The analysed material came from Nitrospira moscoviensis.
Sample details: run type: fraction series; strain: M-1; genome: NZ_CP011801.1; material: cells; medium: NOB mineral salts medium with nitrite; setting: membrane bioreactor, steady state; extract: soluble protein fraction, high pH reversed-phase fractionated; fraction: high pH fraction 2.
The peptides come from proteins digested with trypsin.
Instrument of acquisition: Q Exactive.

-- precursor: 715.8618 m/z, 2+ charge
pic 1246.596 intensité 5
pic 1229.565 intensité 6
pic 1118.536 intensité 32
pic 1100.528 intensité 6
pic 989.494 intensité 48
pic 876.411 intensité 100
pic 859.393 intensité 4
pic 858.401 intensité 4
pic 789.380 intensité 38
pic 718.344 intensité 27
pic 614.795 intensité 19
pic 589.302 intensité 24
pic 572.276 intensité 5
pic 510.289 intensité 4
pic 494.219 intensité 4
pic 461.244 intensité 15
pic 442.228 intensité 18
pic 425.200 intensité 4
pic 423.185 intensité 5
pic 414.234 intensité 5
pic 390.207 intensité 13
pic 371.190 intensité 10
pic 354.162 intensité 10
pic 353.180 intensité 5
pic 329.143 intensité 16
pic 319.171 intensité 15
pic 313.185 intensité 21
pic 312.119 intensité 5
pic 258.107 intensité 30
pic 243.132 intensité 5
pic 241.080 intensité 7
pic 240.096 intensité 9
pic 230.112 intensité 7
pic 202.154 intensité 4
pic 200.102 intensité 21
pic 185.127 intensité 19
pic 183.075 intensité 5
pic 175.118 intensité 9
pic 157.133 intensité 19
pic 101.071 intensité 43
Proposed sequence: LAQELSAEQAAGSR
Match probability: 0.99
Elemental formula: C58H99N19O23 | From protein: OmpA-like domain-containing protein (NITMOv2_2507, A0A0K2GD97) | Protein positions: 64-77
Labelled peaks: 876.411 y(9) | 989.494 y(10) | 101.071 imm. Q | 789.380 y(8) | 1118.536 y(11) | 258.107 int QE | 718.344 y(7) | 589.302 y(6) | 313.185 b(3) | 200.102 int AQ | 185.127 b(2) | 614.795 y(12)-H2O²⁺ | 157.133 a(2) | 442.228 b(4) | 329.143 int AQE | 461.244 y(5) | 319.171 y(3) | 390.207 y(4) | 371.190 int QEL | 175.118 y(1) | 240.096 int QE-H2O | 230.112 int QE-CO | 1229.565 y(12)-NH3 | 1100.528 y(11)-H2O | 1246.596 y(12) | 572.276 y(6)-NH3 | 414.234 a(4) | 243.132 int EL | 353.180 int QEL-H2O | 858.401 y(9)-H2O | 425.200 b(4)-NH3 | 859.393 y(9)-NH3